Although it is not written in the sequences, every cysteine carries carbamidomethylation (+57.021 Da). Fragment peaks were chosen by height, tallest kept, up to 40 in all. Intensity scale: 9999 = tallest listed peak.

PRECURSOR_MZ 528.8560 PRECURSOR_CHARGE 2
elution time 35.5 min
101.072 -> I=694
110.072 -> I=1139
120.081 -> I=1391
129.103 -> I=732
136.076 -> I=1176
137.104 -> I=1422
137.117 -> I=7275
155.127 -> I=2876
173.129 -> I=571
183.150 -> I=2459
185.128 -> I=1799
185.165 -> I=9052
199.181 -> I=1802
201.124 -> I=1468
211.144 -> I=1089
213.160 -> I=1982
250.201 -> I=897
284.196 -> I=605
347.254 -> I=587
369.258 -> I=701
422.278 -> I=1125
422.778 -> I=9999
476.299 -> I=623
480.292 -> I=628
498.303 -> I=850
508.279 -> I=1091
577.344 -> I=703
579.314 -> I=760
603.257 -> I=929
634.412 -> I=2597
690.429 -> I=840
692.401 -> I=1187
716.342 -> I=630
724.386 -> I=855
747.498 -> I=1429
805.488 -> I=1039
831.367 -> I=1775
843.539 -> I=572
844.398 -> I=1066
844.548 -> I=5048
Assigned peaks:
- 155.13: y1
- 369.26: y3
- 498.30: y4
- 634.41: y5
- 747.50: y6
- 844.55: y7
- 422.78: y7^2
- 213.16: b2
- 137.12: y1-H2O
- 250.20: y2-H2O
- 480.29: y4-H2O
- 185.17: a2
- 183.15: internal-PL-CO
- 211.14: internal-PL
- 347.25: internal-PLK[Label:13C(6)15N(2)]
- 476.30: internal-PLK[Label:13C(6)15N(2)]E
- 577.34: internal-PLK[Label:13C(6)15N(2)]ET
- 690.43: internal-PLK[Label:13C(6)15N(2)]ETI
Peptide: LVPLK[Label:13C(6)15N(2)]ETIK[Label:13C(6)15N(2)]
Assignment confidence: 0.99
PTMs: a heavy SILAC label on K5 and a heavy SILAC label on K9
Monoisotopic mass: 1055.6925 Da
Bonds covered: 6 of 8
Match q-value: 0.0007
Order not fixed by the main ion series: L1-V2, T7-I8

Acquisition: Sample conditions: organism: Homo sapiens; hepatitis C virus; strain: Huh7.5; material: cell lysate streptavidin pull-down; extract: biotinylated proteins, streptavidin enrichment, in-gel trypsin digest. enzyme=trypsin. Measured on Q Exactive (HCD).